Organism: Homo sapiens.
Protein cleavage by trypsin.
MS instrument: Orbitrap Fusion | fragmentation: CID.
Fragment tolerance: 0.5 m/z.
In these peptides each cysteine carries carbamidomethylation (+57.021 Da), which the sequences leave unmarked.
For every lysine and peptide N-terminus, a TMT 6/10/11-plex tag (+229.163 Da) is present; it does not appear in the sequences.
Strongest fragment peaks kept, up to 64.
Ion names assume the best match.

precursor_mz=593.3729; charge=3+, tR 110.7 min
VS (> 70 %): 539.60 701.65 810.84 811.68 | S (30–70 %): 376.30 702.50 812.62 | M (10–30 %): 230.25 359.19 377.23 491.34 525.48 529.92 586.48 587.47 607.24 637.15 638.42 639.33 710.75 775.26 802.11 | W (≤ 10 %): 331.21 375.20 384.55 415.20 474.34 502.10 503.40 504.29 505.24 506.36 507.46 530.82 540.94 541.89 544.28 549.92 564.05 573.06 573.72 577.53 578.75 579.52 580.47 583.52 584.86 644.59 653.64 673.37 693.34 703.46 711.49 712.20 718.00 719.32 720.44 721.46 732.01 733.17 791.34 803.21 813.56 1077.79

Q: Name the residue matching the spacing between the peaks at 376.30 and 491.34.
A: With a residue mass of 115.03, aspartate (D) matches the gap of 115.04.

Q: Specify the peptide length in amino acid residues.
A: Its length is 9 residues.

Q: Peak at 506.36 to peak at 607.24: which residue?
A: gap=100.88; residue=threonine (T); residue mass=101.05

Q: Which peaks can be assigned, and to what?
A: y1 at 376.30, y2 at 491.34, y5^2 at 529.92, y7^2 at 637.15, y8^2 at 710.75, b1 at 359.19, b2 at 506.36, b3 at 607.24, b4 at 720.44, b5 at 1077.79, b5^2 at 539.60, b7^2 at 644.59, a1 at 331.21, y6^2 or y3-H2O at 586.48, y1 M+1 at 377.23, b2 M+1 at 507.46, b4 M+1 at 721.46

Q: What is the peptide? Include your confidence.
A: EFTIKPLDK
Conf.: near certain, 99%

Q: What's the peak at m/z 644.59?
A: The peak at m/z 644.59 is the ion b7^2, which here means the first 7 residues (EFTIKPL), charge 2+.

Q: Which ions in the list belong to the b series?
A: b1, b2, b3, b4, b5 and b7.

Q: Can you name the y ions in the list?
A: y1, y2, y5, y7 and y8.

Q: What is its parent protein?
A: Merlin (NF2, P35240), residues 270 to 278.